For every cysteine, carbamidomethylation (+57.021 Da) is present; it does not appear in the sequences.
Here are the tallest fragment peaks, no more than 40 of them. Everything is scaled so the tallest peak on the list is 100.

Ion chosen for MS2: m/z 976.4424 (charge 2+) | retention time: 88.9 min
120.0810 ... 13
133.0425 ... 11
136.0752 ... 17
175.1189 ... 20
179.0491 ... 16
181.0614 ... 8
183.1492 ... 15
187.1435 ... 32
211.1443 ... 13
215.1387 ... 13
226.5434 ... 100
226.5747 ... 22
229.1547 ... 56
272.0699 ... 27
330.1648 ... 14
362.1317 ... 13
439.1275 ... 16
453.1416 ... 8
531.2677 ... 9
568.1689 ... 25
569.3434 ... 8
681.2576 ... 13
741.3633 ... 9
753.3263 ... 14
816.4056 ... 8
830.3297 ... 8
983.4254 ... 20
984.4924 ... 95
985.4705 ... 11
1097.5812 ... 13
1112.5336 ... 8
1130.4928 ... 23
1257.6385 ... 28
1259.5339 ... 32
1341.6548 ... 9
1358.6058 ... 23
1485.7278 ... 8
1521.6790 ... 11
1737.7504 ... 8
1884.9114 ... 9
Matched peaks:
175.12 → y1 +R
983.43 → y8
1130.49 → y9 +F
1259.53 → y10 +E
1358.61 → y11 +V
1521.68 → y12 +Y
1737.75 → y14 +DT
215.14 → b2 +TI
330.16 → b3 +D
187.14 → a2
120.08 → imm. F
136.08 → imm. Y
Candidates: {"TIDTYVEFTEGMQFDR": 0.99}
Modified residues: none | Mass error: +1.7 ppm | Share of listed intensity explained: 28% | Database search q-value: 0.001 | From protein: Chaperonin GroEL (groL, A0ABX5QTC8) | Protein positions: 180-195 | Species: Fervidobacterium changbaicum | Measured neutral mass: 1950.870 Da | Residues whose order the peaks leave open: T1-I2, T9-D15

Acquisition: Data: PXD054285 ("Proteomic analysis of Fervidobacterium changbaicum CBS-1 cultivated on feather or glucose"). The material is from Fervidobacterium changbaicum. The sample: strain: CBS-1; genome: CP026721. Digest: trypsin. Tandem mass spectra were obtained on Orbitrap Exploris 480.